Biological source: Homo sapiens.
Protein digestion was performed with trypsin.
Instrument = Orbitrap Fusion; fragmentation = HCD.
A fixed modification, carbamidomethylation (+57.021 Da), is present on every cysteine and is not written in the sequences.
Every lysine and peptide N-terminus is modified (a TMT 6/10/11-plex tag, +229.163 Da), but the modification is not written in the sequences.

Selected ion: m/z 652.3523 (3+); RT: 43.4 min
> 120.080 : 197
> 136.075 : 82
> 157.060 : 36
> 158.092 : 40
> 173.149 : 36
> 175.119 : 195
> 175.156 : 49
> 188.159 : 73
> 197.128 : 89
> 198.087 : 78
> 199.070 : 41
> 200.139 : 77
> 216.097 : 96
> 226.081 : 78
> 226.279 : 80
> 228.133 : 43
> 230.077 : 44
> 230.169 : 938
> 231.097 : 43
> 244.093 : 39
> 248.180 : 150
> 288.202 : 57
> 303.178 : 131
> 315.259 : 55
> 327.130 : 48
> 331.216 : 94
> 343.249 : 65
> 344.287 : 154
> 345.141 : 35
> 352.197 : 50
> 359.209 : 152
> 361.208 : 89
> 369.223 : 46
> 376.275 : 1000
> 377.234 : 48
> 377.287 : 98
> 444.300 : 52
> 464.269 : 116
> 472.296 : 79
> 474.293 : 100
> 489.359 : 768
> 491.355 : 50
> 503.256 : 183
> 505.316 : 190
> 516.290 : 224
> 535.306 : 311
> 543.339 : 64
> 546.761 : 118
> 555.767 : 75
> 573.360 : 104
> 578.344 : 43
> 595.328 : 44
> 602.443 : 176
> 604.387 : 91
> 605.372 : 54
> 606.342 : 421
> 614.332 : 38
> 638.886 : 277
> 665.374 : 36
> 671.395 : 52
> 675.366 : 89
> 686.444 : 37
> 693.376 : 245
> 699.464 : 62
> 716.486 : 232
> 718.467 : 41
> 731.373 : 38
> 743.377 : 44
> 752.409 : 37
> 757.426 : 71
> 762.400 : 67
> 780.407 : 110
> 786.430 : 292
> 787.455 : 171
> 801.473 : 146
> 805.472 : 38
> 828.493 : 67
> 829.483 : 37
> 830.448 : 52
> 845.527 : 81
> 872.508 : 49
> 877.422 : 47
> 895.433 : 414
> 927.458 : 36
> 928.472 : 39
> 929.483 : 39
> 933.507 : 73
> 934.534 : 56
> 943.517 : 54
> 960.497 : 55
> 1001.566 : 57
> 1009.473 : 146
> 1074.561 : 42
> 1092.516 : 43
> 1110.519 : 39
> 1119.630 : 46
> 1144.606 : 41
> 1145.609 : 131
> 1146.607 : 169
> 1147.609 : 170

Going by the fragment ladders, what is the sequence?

The precursor, m/z 652.3523 with charge state 3+, has neutral mass 1954.035 Da.

Stepping through the y ions from the C-terminus, beginning from water plus a proton (19.018):
y1 376.275: +357.257 = K(+229.16)
y2 489.359: +113.084 = L/I
y3 602.443: +113.084 = L/I
y4 716.486: +114.043 = N
y5 845.527: +129.041 = E
MH+ - last y ion: 1109.52 = residues not identified by this step

The b ladder begins at 1.007 (a proton) and is read from the N-terminus:
b1 377.234: +376.227 = F with the terminal +229.16
b2 464.269: +87.035 = S
b3 535.306: +71.037 = A
b4 606.342: +71.036 = A
b5 693.376: +87.034 = S
b6 780.407: +87.031 = S
b7 895.433: +115.026 = D
b8 1009.473: +114.040 = N
b9 1110.519: +101.046 = T

The peptide that matches is FSAASSDNTENLIK, with a calculated mass of 1954.041 Da. The ladders do not distinguish L from I.

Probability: 0.99
What each peak is: 376.275 y1; 489.359 y2; 602.443 y3; 716.486 y4; 845.527 y5; 377.234 b1; 464.269 b2; 535.306 b3; 606.342 b4; 693.376 b5; 780.407 b6; 895.433 b7; 1009.473 b8; 1110.519 b9; 699.464 y4-NH3; 828.493 y5-NH3; 762.400 b6-H2O; 877.422 b7-H2O; 1092.516 b9-H2O; 578.344 a4; 752.409 a6; 327.130 int NTE-H2O; 345.141 int NTE; 120.080 F immonium; 230.169 cleaved tag